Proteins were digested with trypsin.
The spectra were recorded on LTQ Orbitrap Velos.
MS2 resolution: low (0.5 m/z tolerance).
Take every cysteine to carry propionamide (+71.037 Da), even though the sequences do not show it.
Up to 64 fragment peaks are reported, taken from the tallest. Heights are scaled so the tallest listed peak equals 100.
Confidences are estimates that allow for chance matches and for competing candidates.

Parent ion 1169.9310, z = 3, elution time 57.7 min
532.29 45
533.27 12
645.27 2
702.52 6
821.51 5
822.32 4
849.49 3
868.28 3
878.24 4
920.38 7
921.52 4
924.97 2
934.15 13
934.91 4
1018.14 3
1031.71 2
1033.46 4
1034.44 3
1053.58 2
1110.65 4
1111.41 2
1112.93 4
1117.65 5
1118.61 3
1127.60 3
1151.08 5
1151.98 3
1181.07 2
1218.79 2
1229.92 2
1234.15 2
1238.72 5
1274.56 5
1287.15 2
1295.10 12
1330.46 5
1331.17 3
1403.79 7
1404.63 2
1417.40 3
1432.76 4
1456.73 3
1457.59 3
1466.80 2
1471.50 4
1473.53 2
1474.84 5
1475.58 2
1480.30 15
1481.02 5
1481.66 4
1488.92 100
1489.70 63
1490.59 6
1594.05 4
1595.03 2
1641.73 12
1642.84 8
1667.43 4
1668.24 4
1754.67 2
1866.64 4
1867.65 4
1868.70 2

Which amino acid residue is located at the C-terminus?
Arginine (R).

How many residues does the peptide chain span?
Residues: 31.

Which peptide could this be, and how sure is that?
1. LQVEHPCTEM[Oxidation]VADVNLPAAQLQIAM[Oxidation]GIPLFR (almost certain)

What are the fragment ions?
532.29 y(4); 645.27 y(5); 849.49 y(7); 920.38 y(8); 1033.46 y(9); 1274.56 y(11); 1641.73 y(15); 821.51 y(15)^2; 878.24 b(7); 1866.64 b(16); 934.15 b(16)^2; 1018.14 b(18)^2; 1053.58 b(19)^2; 1117.65 b(20)^2; 1295.10 b(23)^2; 1403.79 b(25)^2; 1488.92 b(27)^2; 1667.43 b(30)^2; 1456.73 y(13)-NH3; 533.27 y(4) isotope; 921.52 y(8) isotope; 1457.59 y(13)-NH3 isotope; 1642.84 y(15) isotope; 1867.65 b(16) isotope

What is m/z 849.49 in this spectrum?
At m/z 849.49: y(7), corresponding to the last 7 residues (MGIPLFR), charge 1+.

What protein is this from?
Acetyl-CoA carboxylase 1 (Acaca, Q5SWU9), residues 441 to 471.

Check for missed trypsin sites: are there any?
No missed sites.